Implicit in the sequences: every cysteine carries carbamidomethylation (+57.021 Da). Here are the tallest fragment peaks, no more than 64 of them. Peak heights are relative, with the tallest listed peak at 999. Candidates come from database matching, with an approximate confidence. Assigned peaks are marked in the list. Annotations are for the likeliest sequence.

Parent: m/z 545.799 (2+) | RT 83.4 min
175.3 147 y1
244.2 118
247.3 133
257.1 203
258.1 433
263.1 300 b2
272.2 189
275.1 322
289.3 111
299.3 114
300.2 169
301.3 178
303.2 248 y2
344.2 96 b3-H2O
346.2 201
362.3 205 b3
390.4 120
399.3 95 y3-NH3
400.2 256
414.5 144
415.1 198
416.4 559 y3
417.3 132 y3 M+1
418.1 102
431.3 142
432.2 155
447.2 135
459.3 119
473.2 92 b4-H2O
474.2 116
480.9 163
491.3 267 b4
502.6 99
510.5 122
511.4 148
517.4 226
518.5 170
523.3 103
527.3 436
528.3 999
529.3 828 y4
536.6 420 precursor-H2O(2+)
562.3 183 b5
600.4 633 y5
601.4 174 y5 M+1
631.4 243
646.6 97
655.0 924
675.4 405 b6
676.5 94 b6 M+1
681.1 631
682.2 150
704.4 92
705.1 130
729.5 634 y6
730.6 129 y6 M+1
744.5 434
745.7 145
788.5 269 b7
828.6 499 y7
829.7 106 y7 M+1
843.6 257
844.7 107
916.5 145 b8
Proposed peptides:
  FDVEALIQR 0.99
PTMs: none | Explained intensity: 42% | Protein match: Endolytic murein transglycosylase (agmT, Q1CXZ8) | Residues the ladder does not order: F1-D2

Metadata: Taxon: Myxococcus xanthus DK 1622. Recorded for this sample: strain: DK1622; material: colony cells from interaction zone; medium: CTT agar (1.5%); pairing: wild type with wild type (non-boundary); genotype: wild type. The proteins had been digested by trypsin. The instrument in this experiment was LTQ Orbitrap Velos; ions were fragmented by CID. The fragment scans are low resolution (about ±0.5 m/z).